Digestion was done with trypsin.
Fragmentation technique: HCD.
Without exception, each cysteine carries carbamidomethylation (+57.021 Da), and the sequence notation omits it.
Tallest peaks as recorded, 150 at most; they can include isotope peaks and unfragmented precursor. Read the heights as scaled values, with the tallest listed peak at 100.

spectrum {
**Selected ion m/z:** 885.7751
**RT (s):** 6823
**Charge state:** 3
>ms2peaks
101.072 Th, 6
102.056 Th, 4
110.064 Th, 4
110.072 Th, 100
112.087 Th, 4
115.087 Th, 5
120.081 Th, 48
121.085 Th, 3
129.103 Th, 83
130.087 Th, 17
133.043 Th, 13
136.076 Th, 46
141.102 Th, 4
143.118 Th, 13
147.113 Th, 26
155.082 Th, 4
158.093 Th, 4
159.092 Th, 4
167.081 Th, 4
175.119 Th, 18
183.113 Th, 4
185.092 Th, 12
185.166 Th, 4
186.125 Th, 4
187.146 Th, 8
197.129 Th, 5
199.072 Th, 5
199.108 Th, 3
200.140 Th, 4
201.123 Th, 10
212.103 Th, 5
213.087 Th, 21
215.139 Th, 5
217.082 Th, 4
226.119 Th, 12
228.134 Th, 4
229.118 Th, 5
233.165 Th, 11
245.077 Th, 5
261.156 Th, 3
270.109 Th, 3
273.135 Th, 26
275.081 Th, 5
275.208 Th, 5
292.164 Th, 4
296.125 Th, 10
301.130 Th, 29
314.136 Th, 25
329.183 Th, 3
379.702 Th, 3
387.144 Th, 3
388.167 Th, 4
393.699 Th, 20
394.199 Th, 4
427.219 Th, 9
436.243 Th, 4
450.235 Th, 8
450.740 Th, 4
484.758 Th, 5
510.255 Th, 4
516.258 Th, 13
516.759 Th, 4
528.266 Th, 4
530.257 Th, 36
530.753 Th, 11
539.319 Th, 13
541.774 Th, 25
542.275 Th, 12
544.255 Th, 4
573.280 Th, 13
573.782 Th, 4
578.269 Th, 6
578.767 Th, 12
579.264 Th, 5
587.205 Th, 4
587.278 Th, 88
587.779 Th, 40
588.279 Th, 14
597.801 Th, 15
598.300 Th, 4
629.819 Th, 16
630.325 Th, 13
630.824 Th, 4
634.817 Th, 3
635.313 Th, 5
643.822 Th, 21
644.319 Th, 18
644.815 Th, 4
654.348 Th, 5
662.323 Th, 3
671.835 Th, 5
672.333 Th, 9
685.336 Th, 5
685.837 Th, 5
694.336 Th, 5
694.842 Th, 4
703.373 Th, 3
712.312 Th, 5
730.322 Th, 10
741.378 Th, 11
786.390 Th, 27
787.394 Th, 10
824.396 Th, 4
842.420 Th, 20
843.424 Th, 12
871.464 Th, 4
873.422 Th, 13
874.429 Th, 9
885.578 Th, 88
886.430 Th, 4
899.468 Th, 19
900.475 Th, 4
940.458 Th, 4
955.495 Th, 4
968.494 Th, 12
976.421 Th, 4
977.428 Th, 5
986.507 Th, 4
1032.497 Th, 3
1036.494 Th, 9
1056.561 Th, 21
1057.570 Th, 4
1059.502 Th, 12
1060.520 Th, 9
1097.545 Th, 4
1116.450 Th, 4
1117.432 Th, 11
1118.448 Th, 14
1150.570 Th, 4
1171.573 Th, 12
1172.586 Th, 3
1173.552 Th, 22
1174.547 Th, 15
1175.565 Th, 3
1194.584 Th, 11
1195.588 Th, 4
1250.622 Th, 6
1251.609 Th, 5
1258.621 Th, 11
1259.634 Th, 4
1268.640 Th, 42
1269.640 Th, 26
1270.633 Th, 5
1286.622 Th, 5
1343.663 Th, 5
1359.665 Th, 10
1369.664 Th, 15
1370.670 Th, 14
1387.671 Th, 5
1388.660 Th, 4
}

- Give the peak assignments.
  y1 147.113
y2 275.208
y4 539.319
y5 654.348
y6 741.378
y7 842.420
y8 955.495
y9 1056.561
y10 1171.573
y11 1268.640
y11++ 634.817
y12 1369.664
y12++ 685.336
b2 301.130
b3 388.167
b4 544.255
b5++ 329.183
b6 786.390
b6++ 393.699
b7 899.468
b7++ 450.235
b8 1059.502
b8++ 530.257
b9 1173.552
b9++ 587.278
b10 1286.622
b10++ 643.822
b11 1387.671
b11++ 694.336
y1-H2O 129.103
y1-NH3 130.087
y4-H2O++ 261.156
y11-H2O 1250.622
y11-NH3 1251.609
b9-H2O++ 578.269
b9-NH3++ 578.767
b10-NH3++ 635.313
a2 273.135
internal PD-CO 185.092
internal LT-CO 187.146
internal LT-H2O 197.129
internal DT-H2O 199.072
internal TP 199.108
internal NL-CO 200.140
internal PD 213.087
internal LT 215.139
internal DT 217.082
internal NL 228.134
internal CN 275.081
internal YK 292.164
internal TPD-H2O 296.125
internal TPD 314.136
internal LTPD 427.219
internal PDTLT 528.266
imm. E 102.056
imm. H 110.072
imm. R-NH3 112.087
imm. C(cam) 133.043
imm. Y 136.076
b6++ M+1 394.199
b7++ M+1 450.740
b9-NH3++ M+1 579.264
b9++ M+1 587.779
b9++ M+2 588.279
b10++ M+1 644.319
b10++ M+2 644.815
y12++ M+1 685.837
b11++ M+1 694.842
b6 M+1 787.394
y7 M+1 843.424
b7 M+1 900.475
y9 M+1 1057.570
y10 M+1 1172.586
b9 M+1 1174.547
y11 M+1 1269.640
y12 M+1 1370.670

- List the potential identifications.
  {"HYSRLEICNLTPDTLTSDTYKK": "99%"}